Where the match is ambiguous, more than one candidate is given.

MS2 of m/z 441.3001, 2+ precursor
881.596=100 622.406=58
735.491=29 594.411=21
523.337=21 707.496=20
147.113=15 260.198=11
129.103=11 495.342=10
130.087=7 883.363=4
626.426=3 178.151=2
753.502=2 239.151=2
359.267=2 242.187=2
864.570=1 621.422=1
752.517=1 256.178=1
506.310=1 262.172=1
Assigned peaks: y1 +K 147.113, y2 +L 260.198, y3 +V 359.267, y6 +GPI 626.426, b2 +VR 256.178, b5 +GPI 523.337, b5(2+) 262.172, b6 +V 622.406, b7 +L 735.491, y1-H2O 129.103, y1-NH3 130.087, y2-H2O 242.187, b2-NH3 239.151, b5-NH3 506.310, a5 495.342, a6 594.411, a7 707.496, p 881.596
Peptide: VRGPIVLK
Chance of being right: 60%
Other candidates: VRPVAVLK (prob. 40%)
The evidence is split between these peptides.
Observed mass: 880.586 Da

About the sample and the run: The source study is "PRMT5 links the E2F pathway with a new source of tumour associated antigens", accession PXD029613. The sample originates from Homo sapiens. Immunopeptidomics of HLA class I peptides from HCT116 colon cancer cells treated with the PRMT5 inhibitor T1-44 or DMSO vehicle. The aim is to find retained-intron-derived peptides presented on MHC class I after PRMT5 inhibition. Sample details: strain: HCT116; material: colon cancer cells. No digest: the peptides were measured without adding a protease. The measurements were made on Orbitrap Fusion Lumos.